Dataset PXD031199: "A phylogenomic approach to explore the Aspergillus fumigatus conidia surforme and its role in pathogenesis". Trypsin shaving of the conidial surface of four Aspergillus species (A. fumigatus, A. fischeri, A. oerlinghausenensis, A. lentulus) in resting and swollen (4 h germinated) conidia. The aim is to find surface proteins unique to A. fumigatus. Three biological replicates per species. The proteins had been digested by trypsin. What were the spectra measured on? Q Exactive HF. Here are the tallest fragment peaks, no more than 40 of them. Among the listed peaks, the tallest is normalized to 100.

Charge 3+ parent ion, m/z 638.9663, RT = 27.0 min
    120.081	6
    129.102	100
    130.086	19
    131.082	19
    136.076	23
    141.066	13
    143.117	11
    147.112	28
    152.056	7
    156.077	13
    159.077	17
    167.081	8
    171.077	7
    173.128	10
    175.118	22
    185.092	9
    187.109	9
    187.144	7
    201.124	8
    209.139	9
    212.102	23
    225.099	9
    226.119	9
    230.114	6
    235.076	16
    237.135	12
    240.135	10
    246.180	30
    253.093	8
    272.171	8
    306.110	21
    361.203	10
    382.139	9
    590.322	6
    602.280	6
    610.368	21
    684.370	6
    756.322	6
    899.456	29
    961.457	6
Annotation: y1-H2O at 129.102; y1-NH3 at 130.086; a2 at 131.082; imm(Y) at 136.076; b2-H2O at 141.066; y1 at 147.112; b2 at 159.077; b3-H2O at 212.102; b3 at 230.114; y2 at 246.180; y3 at 361.203; y6 at 684.370
Ranked matches:
- ASAVEDHYKDDHSVDVK 0.90
Mods: none; Precursor error: +0.8 ppm; Matched intensity: 49%; Backbone bonds with an ion: 6 of 16; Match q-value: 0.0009; Precursor neutral mass: 1913.877 Da; Order not shown by the fragments: A1-S2, V4-D11, H12-V14